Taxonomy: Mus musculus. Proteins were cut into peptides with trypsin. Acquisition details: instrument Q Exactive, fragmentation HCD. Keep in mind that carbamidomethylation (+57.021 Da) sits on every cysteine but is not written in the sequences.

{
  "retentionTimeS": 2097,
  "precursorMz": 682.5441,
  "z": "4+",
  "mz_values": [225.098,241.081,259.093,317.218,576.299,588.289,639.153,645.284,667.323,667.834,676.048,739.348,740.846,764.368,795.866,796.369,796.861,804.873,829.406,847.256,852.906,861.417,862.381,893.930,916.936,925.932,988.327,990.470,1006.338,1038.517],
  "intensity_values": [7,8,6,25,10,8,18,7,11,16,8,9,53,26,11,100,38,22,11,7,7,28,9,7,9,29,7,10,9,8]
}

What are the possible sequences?
AASCDNEEEIQM[+15.9949]GTHK[+114.0429]GYGSDGLK - confident

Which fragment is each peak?
m/z 796.369: y8
m/z 740.846: y13 2+
m/z 925.932: y16 2+
m/z 861.417: y15 2+
m/z 317.218: y3
m/z 804.873: y14 2+
m/z 667.323: y12 2+
m/z 795.866: y14-H2O 2+
m/z 576.299: y6
m/z 990.470: y17 2+
m/z 739.348: y7
m/z 1006.338: b9
m/z 862.381: y22 3+
m/z 916.936: y16-H2O 2+
m/z 588.289: y10 2+
m/z 1038.517: y9
m/z 241.081: internal-EE-H2O
m/z 852.906: y15-NH3 2+
m/z 893.930: y16-CH4SO 2+
m/z 988.327: b9-H2O
m/z 259.093: internal-EE

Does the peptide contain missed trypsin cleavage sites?
No missed cleavages.

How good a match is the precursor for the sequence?
Referenced to the computed m/z of 682.5460, the error is -2.8 ppm.